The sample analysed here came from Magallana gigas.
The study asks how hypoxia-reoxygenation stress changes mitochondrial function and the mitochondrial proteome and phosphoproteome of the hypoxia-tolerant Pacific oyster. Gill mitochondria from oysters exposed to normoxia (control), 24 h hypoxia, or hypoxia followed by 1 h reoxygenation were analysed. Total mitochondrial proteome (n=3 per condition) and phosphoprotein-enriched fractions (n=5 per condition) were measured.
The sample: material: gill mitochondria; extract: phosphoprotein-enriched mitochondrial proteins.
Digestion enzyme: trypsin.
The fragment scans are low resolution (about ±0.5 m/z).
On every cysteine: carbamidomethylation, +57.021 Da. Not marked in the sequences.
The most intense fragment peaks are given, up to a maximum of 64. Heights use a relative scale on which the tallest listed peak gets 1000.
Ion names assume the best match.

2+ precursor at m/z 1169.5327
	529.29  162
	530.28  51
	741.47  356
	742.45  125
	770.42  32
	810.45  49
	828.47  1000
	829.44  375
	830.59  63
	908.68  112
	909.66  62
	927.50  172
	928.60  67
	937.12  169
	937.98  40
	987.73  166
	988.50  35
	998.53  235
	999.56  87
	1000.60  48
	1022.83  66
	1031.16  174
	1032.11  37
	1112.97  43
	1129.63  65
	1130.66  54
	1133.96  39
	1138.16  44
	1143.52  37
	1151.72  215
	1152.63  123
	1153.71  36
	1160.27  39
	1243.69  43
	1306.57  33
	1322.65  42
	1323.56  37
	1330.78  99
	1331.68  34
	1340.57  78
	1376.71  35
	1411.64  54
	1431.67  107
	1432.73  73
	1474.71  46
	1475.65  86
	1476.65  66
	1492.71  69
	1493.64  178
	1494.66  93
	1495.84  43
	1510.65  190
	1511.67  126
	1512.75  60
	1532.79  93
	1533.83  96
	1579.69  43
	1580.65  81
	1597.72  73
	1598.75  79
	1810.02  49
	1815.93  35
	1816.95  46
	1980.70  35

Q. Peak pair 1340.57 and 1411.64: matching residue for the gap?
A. The residue matching the gap of 71.07 is alanine (A), residue mass 71.04.

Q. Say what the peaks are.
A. y5 = 529.29; y7 = 741.47; y8 = 828.47; y9 = 927.50; y10 = 998.53; y11 = 1129.63; y12 = 1243.69; y13 = 1330.78; y14 = 1431.67; y15 = 1532.79; y18 = 1815.93; y18++ = 908.68; y19++ = 937.12; y20++ = 987.73; y21++ = 1031.16; b13 = 1340.57; b14 = 1411.64; b15 = 1510.65; b16 = 1597.72; y8-H2O = 810.45; b13-H2O = 1322.65; b15-H2O = 1492.71; b15-NH3 = 1493.64; b16-H2O = 1579.69; b16-NH3 = 1580.65; y5 isotope = 530.28; y7 isotope = 742.45; y8 isotope = 829.44; y9 isotope = 928.60; y10 isotope = 999.56; y11 isotope = 1130.66; y13 isotope = 1331.68; y14 isotope = 1432.73; b15-NH3 isotope = 1494.66; b15 isotope = 1511.67; y15 isotope = 1533.83; b16 isotope = 1598.75; y18 isotope = 1816.95

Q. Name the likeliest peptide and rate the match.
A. NYSTGPGETTSNMAVSPDGLSPR - firm

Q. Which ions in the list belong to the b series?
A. b13, b14, b15 and b16.

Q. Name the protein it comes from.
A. Acyl-CoA dehydrogenase family member 10 (CGI_10016329, K1PQB4), residues 641 to 663; number of other genes with the same peptide: 5.